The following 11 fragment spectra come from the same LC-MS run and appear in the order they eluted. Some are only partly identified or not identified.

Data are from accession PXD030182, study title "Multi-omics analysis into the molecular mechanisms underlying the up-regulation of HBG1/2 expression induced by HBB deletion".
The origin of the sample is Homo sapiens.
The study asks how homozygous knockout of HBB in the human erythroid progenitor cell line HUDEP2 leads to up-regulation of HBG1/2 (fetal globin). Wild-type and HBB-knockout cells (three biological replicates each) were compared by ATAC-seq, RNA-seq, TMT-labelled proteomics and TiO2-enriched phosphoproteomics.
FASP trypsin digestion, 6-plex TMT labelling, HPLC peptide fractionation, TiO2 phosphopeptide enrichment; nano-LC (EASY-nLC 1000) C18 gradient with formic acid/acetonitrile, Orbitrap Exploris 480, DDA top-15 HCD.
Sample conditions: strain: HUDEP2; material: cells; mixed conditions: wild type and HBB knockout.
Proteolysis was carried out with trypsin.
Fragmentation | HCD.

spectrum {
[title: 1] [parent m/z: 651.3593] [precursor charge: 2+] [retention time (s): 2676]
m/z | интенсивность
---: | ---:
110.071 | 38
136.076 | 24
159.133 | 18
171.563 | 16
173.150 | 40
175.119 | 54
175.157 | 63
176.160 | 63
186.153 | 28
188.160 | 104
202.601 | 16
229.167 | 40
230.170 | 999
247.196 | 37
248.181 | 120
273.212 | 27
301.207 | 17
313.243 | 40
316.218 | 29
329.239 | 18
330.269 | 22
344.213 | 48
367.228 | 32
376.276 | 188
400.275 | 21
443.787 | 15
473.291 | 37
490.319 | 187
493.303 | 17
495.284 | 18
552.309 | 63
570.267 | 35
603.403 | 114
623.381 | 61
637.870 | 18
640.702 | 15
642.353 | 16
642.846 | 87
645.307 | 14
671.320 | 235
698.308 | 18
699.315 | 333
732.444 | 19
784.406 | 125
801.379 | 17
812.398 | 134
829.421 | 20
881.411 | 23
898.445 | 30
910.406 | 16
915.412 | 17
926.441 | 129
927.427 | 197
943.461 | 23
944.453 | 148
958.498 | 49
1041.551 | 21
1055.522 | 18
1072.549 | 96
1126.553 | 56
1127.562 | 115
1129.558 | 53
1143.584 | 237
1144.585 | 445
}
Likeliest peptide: (+229.16)-ND(-18.01)EELNK(+229.16) (0.60); alternatively (+229.16)-NDE(-18.01)ELNK(+229.16) (0.30)
Observed mass: 1300.704 Da
What each peak is, taking the likeliest candidate: 376.276: y1, 490.319: y2, 603.403: y3, 732.444: y4, 958.498: y6, 344.213: b1, 570.267: b3, 699.315: b4, 812.398: b5, 926.441: b6, 473.291: y2-NH3, 316.218: a1, 671.320: a4, 784.406: a5, 898.445: a6, 642.353: prec-H2O++, 642.846: prec-NH3++, 230.170: cleaved tag

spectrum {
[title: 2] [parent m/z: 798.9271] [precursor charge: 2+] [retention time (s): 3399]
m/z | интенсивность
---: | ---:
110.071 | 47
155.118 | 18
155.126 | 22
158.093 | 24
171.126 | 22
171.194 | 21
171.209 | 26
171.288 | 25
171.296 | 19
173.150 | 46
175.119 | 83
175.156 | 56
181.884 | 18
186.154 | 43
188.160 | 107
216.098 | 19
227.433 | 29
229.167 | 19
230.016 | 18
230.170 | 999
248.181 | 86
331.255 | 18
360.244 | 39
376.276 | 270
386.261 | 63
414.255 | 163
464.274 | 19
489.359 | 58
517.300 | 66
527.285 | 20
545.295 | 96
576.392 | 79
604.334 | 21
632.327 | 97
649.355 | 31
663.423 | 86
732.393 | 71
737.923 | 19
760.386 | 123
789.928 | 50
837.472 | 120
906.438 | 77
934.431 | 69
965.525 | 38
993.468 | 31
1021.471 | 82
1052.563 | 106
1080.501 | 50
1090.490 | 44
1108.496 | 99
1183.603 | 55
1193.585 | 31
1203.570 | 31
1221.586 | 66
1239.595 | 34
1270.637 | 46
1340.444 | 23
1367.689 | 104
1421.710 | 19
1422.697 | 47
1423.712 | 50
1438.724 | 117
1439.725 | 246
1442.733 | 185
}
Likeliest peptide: [+229.1629]-PSMSQC[+71.0371]SSLK[+229.1629] (0.90)
Taxon: Homo sapiens
Observed mass: 1595.840 Da
What each peak is: 376.276: y1, 489.359: y2, 576.392: y3, 663.423: y4, 837.472: y5, 965.525: y6, 1052.563: y7, 1183.603: y8, 1270.637: y9, 414.255: b2, 545.295: b3, 632.327: b4, 760.386: b5, 934.431: b6, 1021.471: b7, 1108.496: b8, 1221.586: b9, 527.285: b3-H2O, 1090.490: b8-H2O, 1203.570: b9-H2O, 386.261: a2, 517.300: a3, 604.334: a4, 732.393: a5, 906.438: a6, 993.468: a7, 1080.501: a8, 1193.585: a9, 789.928: prec-H2O++, 230.170: cleaved tag

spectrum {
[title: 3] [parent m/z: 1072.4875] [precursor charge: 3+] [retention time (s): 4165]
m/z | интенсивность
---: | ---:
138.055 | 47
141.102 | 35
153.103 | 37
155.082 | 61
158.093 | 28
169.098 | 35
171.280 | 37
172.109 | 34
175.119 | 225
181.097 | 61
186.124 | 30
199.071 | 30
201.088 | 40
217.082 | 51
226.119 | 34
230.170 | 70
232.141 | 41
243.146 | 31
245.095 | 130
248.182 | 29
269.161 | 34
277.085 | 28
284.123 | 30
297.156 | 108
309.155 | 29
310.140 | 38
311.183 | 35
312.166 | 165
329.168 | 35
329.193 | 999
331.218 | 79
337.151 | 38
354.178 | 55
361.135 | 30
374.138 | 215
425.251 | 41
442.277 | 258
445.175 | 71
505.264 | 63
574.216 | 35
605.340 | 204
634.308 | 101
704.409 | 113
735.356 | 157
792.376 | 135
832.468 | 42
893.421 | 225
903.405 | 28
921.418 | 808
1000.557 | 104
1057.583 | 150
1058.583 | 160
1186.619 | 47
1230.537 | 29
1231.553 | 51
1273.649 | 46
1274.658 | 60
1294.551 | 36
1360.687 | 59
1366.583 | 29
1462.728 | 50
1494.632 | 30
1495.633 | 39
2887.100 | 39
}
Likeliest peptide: [+229.1629]-TC[+71.0371]ETGEPM[+15.9949]EAESGDTSSEGPAQVYLPGR selected as M+1 (0.90)
Taxon: Homo sapiens
Observed mass: 3214.441 Da (M+1 peak)
What each peak is: 175.119: y1, 232.141: y2, 329.193: y3, 442.277: y4, 605.340: y5, 704.409: y6, 832.468: y7, 1000.557: y9, 1057.583: y10, 1186.619: y11, 1273.649: y12, 1360.687: y13, 331.218: b1, 505.264: b2, 634.308: b3, 735.356: b4, 792.376: b5, 921.418: b6, 1294.551: b9, 1494.632: b11, 158.093: y1-NH3, 311.183: y3-H2O, 312.166: y3-NH3, 425.251: y4-NH3, 1231.553: y24-H2O++, 903.405: b6-H2O, 893.421: a6, 141.102: int PA-CO, 155.082: int GP, 169.098: int PA, 199.071: int ES-H2O, 201.088: int EA, 217.082: int ES, 226.119: int GPA, 245.095: int PM[+15.9949], 277.085: int M[+15.9949]E, 284.123: int GEP, 297.156: int PAQ, 354.178: int GPAQ, 361.135: int SGDT, 374.138: int EPM[+15.9949], 445.175: int PM[+15.9949]EA, 574.216: int PM[+15.9949]EAE, 230.170: cleaved tag, 1058.583: y10 13C, 1274.658: y12 13C, 1495.633: b11 13C

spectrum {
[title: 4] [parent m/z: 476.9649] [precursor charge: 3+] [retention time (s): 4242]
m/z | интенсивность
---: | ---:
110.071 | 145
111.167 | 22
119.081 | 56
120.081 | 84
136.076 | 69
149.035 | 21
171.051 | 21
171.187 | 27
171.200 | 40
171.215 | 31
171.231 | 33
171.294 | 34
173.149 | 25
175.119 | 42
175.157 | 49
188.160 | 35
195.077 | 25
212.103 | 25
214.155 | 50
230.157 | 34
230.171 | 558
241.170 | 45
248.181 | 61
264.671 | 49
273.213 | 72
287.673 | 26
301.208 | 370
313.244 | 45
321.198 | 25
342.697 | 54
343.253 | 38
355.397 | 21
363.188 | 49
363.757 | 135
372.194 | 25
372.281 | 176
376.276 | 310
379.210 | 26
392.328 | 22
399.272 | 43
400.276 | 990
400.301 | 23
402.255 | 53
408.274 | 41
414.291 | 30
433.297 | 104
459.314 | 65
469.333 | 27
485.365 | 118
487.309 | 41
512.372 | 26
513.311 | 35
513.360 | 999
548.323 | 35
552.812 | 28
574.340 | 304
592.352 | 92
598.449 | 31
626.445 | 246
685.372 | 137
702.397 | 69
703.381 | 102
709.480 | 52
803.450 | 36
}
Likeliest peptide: (+229.16)-AVLLTQDT(-18.01)K(+229.16) (0.75); alternatively (+229.16)-AVLLT(-18.01)QDTK(+229.16) (0.05); alternatively (+229.16)-AVLLTQD(-18.01)TK(+229.16) (0.05)
Taxon: Homo sapiens
Observed mass: 1427.873 Da
What each peak is, taking the likeliest candidate: 376.276: y1, 459.314: y2, 230.157: y2++, 574.340: y3, 287.673: y3++, 702.397: y4, 803.450: y5, 301.208: b1, 400.276: b2, 513.360: b3, 626.445: b4, 685.372: y4-NH3, 342.697: y4-H2O++, 709.480: b5-H2O, 273.213: a1, 372.281: a2, 485.365: a3, 598.449: a4, 230.171: cleaved tag

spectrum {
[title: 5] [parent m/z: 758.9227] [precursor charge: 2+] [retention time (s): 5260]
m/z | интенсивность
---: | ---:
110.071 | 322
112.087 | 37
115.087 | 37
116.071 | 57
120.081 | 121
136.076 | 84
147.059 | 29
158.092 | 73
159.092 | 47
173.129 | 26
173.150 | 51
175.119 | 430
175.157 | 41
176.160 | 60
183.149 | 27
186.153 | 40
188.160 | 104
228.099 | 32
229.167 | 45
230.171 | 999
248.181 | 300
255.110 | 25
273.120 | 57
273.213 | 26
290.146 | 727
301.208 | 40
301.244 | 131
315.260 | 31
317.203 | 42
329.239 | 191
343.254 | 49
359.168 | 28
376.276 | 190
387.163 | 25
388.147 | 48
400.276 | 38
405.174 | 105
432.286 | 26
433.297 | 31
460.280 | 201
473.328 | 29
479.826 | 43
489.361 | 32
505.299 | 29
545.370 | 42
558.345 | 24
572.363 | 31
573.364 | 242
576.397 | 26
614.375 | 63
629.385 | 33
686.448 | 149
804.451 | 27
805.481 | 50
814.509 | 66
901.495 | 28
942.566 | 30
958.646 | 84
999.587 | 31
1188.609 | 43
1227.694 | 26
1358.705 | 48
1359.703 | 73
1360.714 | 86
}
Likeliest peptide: (+229.16)-VMLLQQGLN(+0.98)DR (0.99)
Intensity explained: 58%
Taxon: Homo sapiens
Observed mass: 1515.831 Da
What each peak is: 175.119: y1, 290.146: y2, 405.174: y3, 1188.609: y10, 329.239: b1, 460.280: b2, 573.364: b3, 686.448: b4, 814.509: b5, 942.566: b6, 999.587: b7, 1227.694: b9, 158.092: y1-NH3, 273.120: y2-NH3, 387.163: y3-H2O, 388.147: y3-NH3, 301.244: a1, 432.286: a2, 545.370: a3, 112.087: immonium R-NH3, 230.171: cleaved tag

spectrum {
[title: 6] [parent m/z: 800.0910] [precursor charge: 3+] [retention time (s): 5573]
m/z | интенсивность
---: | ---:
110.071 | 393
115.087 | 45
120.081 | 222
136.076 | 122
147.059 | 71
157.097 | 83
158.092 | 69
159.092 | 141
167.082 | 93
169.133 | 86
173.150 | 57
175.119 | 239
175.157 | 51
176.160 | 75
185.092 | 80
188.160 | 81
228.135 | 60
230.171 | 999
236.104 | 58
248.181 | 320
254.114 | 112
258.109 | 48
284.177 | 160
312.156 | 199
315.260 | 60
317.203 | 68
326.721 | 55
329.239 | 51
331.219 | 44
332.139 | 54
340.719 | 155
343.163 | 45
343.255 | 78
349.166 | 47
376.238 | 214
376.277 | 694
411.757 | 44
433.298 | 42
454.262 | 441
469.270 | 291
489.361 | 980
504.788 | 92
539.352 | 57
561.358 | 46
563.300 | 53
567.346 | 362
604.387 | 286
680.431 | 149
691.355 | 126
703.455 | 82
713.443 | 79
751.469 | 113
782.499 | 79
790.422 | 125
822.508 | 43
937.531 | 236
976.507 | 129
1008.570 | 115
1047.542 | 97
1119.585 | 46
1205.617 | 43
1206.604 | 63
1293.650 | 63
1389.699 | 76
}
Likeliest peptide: [+229.1629]-SHLLAADAPSSAAWVQTLC[+71.0371]R selected as M+1 (0.90)
Taxon: Homo sapiens
Observed mass: 2397.251 Da (M+1 peak)
What each peak is: 175.119: y1, 349.166: y2, 563.300: y4, 691.355: y5, 790.422: y6, 976.507: y7, 1047.542: y8, 1205.617: y10, 1389.699: y12, 317.203: b1, 454.262: b2, 567.346: b3, 284.177: b3++, 680.431: b4, 340.719: b4++, 751.469: b5, 376.238: b5++, 822.508: b6, 411.757: b6++, 937.531: b7, 469.270: b7++, 1008.570: b8, 504.788: b8++, 158.092: y1-NH3, 332.139: y2-NH3, 539.352: a3, 157.097: int PS-CO, 167.082: int PS-H2O, 185.092: int PS, 228.135: int VQ, 258.109: int AAD, 343.163: int APSS, 110.071: immonium H, 159.092: immonium W, 230.171: cleaved tag

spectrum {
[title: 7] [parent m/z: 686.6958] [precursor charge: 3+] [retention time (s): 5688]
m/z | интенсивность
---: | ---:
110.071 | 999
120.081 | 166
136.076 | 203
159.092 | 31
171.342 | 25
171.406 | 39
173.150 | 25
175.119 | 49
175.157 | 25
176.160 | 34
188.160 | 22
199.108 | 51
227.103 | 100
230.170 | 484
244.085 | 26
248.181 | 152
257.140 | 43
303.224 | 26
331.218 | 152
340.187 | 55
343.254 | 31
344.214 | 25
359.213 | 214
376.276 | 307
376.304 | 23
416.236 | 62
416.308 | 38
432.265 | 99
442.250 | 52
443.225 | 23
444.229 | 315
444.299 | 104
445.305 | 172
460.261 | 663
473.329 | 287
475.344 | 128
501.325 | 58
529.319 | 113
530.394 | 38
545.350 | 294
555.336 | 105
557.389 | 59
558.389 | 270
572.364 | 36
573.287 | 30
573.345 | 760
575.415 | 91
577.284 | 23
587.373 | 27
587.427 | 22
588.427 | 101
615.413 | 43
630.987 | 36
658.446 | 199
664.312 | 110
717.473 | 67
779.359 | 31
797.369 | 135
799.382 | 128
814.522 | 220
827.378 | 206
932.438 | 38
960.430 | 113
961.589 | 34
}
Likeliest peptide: (+229.16)-EW(+31.99)YGYHFPELVK(+229.16) (0.90)
Intensity explained: 41%
Taxon: Homo sapiens
Observed mass: 2057.066 Da
What each peak is: 376.276: y1, 475.344: y2, 588.427: y3, 717.473: y4, 814.522: y5, 961.589: y6, 359.213: b1, 577.284: b2, 797.369: b4, 960.430: b5, 779.359: b4-H2O, 331.218: a1, 932.438: a5, 340.187: int PEL, 110.071: immonium H, 120.081: immonium F, 136.076: immonium Y, 159.092: immonium W, 230.170: cleaved tag

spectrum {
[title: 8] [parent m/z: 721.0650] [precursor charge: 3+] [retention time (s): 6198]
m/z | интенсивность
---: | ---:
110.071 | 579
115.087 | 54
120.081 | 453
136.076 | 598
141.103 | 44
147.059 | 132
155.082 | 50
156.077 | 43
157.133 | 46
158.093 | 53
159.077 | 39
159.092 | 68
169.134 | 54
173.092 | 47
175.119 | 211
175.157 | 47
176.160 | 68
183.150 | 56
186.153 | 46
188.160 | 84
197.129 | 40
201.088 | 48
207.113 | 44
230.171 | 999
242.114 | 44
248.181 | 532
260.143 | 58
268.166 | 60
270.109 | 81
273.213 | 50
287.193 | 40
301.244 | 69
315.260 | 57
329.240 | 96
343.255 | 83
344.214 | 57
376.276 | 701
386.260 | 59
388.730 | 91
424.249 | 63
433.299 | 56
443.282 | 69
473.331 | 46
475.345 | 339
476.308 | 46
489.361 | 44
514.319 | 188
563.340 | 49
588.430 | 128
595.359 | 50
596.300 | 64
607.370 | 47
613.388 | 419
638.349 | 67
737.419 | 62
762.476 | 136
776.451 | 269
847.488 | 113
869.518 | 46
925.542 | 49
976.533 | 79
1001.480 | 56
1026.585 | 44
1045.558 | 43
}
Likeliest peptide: [+229.1629]-NVAVYAESATYC[+71.0371]LVK[+229.1629] selected as M+1 (0.90)
Taxon: Homo sapiens
Observed mass: 2160.173 Da (M+1 peak)
What each peak is: 376.276: y1, 475.345: y2, 588.430: y3, 762.476: y4, 925.542: y5, 1026.585: y6, 344.214: b1, 443.282: b2, 514.319: b3, 613.388: b4, 776.451: b5, 847.488: b6, 976.533: b7, 1045.558: b8-H2O, 136.076: immonium Y, 230.171: cleaved tag

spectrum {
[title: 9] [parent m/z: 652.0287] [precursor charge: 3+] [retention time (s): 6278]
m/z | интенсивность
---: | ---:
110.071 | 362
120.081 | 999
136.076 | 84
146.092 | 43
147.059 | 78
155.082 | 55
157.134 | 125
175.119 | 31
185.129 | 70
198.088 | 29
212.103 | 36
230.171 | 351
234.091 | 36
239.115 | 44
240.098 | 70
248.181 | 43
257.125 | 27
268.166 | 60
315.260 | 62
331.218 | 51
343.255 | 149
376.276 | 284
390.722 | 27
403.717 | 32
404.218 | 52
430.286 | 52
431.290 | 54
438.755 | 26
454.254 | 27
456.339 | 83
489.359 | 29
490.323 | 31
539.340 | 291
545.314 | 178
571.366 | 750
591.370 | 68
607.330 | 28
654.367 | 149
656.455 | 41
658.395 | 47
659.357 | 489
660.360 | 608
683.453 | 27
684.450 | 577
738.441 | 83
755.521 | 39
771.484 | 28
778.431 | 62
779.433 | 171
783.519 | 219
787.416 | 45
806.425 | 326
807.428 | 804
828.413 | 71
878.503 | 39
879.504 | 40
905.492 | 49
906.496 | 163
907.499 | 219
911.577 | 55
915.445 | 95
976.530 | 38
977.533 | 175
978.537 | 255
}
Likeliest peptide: [+229.1629]-LLDLVQQSC[+71.0371]N[+0.9840]YK[+229.1629] (0.90)
Taxon: Homo sapiens
Observed mass: 1953.064 Da
What each peak is: 376.276: y1, 539.340: y2, 654.367: y3, 828.413: y4, 915.445: y5, 343.255: b1, 456.339: b2, 571.366: b3, 684.450: b4, 783.519: b5, 911.577: b6, 315.260: a1, 656.455: a4, 755.521: a5, 136.076: immonium Y, 230.171: cleaved tag

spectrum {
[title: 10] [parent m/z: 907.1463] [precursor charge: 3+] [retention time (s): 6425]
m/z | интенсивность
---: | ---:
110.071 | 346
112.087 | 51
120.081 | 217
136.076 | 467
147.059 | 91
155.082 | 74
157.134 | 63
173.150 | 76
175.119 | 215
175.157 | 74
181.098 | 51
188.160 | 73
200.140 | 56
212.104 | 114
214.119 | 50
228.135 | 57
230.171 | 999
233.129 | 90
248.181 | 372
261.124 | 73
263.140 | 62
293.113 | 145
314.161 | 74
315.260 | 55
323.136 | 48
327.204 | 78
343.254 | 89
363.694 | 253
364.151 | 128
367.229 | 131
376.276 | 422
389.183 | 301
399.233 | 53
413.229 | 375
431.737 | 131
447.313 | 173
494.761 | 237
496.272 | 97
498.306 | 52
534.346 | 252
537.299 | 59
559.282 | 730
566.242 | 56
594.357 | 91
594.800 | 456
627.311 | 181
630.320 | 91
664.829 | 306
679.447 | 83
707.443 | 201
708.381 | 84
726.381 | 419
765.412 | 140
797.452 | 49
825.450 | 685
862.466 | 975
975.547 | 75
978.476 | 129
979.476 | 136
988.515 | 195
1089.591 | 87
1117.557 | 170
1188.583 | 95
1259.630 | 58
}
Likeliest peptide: [+229.1629]-HEMVVYEAASAIVNLPGC[+71.0371]SAK[+229.1629] selected as M+1 (0.50); alternatively [+229.1629]-HEMVVYEAASAIVN[+0.9840]LPGC[+71.0371]SAK[+229.1629] (0.40)
Taxon: Homo sapiens
Observed mass: 2718.417 Da (M+1 peak)
What each peak is, taking the likeliest candidate: 376.276: y1, 447.313: y2, 534.346: y3, 765.412: y5, 862.466: y6, 431.737: y6++, 975.547: y7, 1089.591: y8, 367.229: b1, 496.272: b2, 627.311: b3, 314.161: b3++, 726.381: b4, 363.694: b4++, 825.450: b5, 413.229: b5++, 988.515: b6, 494.761: b6++, 1117.557: b7, 559.282: b7++, 1188.583: b8, 594.800: b8++, 1259.630: b9, 630.320: b9++, 664.829: b10-H2O++, 797.452: a5, 155.082: int PG, 200.140: int NL-CO, 214.119: int VN, 228.135: int NL, 263.140: int VY, 293.113: int YE, 327.204: int IVN, 364.151: int YEA, 110.071: immonium H, 136.076: immonium Y, 230.171: cleaved tag

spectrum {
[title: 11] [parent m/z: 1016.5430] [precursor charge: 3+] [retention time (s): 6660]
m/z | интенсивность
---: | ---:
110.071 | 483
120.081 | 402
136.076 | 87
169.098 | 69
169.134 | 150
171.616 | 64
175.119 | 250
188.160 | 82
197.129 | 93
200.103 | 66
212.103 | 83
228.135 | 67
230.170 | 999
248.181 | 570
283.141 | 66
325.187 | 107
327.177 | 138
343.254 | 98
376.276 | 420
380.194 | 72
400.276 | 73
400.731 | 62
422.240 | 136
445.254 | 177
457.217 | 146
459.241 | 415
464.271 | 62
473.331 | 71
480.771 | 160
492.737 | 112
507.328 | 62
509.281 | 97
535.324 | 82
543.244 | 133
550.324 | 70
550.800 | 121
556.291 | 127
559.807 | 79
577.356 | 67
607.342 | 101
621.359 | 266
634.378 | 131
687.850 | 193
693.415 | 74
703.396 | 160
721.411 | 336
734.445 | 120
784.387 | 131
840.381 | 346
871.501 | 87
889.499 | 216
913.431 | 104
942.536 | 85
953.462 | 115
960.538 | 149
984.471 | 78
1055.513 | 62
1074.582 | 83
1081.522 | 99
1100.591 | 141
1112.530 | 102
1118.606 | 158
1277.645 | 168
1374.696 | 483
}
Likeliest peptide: [+229.1629]-SFLGSPAAGTLAELQPPVQLPAEGC[+71.0371]HR selected as M+1 (0.90)
Taxon: Homo sapiens
Observed mass: 3046.607 Da (M+1 peak)
What each peak is: 175.119: y1, 543.244: y4, 840.381: y7, 953.462: y8, 1081.522: y9, 1277.645: y11, 1374.696: y12, 687.850: y12++, 464.271: b2, 577.356: b3, 634.378: b4, 721.411: b5, 889.499: b7, 960.538: b8, 1118.606: b10, 703.396: b5-H2O, 1100.591: b10-H2O, 693.415: a5, 169.098: int PA, 169.134: int PV-CO, 197.129: int PV, 200.103: int AAG, 228.135: int VQ, 325.187: int PVQ, 422.240: int QPPV, 535.324: int PPVQL, 110.071: immonium H, 120.081: immonium F, 230.170: cleaved tag